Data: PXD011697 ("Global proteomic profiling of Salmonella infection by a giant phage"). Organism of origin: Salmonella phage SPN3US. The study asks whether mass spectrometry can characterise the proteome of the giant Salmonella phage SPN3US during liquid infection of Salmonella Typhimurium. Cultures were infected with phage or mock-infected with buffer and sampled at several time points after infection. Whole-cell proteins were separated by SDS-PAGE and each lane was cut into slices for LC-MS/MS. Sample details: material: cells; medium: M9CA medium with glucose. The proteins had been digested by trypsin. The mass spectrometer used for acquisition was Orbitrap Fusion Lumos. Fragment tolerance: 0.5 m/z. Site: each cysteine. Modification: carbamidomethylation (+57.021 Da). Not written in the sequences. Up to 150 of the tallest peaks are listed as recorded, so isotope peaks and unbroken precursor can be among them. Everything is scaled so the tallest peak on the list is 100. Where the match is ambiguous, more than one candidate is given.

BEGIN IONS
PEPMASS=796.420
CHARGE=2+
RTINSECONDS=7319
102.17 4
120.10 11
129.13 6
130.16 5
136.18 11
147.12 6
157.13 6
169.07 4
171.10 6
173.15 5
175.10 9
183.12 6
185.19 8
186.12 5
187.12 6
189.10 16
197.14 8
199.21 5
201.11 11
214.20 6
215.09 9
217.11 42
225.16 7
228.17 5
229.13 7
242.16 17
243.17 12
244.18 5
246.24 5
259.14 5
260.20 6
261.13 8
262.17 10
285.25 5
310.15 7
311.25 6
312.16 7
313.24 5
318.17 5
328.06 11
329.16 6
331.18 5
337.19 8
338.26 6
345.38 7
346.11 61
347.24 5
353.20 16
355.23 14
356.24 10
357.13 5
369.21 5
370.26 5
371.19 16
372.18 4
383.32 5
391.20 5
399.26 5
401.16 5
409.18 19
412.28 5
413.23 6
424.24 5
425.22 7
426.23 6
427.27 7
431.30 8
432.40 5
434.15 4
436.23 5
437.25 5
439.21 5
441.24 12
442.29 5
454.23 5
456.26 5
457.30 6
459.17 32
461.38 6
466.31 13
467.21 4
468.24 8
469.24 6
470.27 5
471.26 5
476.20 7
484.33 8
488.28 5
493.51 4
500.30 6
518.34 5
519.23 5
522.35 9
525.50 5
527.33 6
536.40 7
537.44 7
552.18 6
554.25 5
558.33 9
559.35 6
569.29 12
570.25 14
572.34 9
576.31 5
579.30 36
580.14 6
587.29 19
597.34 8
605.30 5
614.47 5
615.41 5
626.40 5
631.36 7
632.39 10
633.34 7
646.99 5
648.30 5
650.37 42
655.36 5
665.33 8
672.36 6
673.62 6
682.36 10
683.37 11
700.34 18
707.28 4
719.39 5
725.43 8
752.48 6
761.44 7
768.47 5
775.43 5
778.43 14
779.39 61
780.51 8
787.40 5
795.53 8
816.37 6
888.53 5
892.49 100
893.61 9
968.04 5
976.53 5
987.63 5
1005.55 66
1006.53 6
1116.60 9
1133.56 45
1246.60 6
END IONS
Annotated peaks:
y_1	175.10
y_2	262.17
y_3	409.18
y_4	522.35
y_5	579.30
y_6	650.37
y_7	779.39
y_8	892.49
y_9	1005.55
y_10	1133.56
b_2	217.11
b_3	346.11
b_4	459.17
b_5	587.29
b_6	700.34
y_1-H2O	157.13
y_3-H2O	391.20
y_6-H2O	632.39
y_10-NH3	1116.60
y_10-H2O 2+	558.33
b_3-H2O	328.06
b_4-H2O	441.24
b_5-H2O	569.29
b_5-NH3	570.25
b_6-H2O	682.36
b_6-NH3	683.37
a_2	189.10
a_3	318.17
a_4	431.30
a_6	672.36
imm F	120.10
b_4-H2O 13C	442.29
y_5 13C	580.14
y_7 13C	780.51
y_8 13C	893.61
y_9 13C	1006.53
Top candidate: SEELQILEAGLFSR
Certainty: near certain
Lower-ranked matches: none close
Elemental formula: C70H114N18O24
Calculated mass: 1590.8253 Da
Cleavages seen: 12 of 13
Precursor neutral mass: 1590.825 Da
Peptide ends: one end was not made by the enzyme